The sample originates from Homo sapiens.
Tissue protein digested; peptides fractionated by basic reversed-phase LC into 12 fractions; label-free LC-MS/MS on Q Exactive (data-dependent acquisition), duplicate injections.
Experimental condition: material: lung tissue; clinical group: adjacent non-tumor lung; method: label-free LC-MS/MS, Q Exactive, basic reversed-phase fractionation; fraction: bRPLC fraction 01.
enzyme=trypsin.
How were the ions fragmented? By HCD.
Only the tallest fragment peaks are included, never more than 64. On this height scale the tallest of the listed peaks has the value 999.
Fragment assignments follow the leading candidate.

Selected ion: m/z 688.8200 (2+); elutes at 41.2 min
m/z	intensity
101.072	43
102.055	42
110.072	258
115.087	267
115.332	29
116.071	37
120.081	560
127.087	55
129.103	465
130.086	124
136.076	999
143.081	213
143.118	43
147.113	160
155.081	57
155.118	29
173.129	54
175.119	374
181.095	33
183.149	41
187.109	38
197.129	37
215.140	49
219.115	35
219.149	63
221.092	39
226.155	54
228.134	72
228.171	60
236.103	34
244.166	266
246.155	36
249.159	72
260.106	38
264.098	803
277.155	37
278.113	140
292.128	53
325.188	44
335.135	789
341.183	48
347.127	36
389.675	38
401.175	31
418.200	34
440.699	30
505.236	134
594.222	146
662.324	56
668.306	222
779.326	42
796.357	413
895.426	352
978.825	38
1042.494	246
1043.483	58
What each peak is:
y1 +R 175.12
y3 +NE 418.20
y4 +S 505.24
y5 +Y 668.31
y6 +Q 796.36
y7 +V 895.43
y8 +F 1042.49
b2 +(+43.01)-GY 264.10
b3 +A 335.14
y3-NH3 401.18
y6-NH3 779.33
y6-H2O 2+ 389.68
a2 236.10
int AF 219.12
int VQ 228.13
int QY 292.13
Q immonium 101.07
E immonium 102.06
F immonium 120.08
Y immonium 136.08
Candidates:
  (+43.01)-GYAFVQYSNER | strong
Formula: C61H85N17O20
Monoisotopic mass: 1375.6157 Da
Precursor mass error: +7.1 ppm
Explained intensity: 62%
Bond coverage: 8 of 10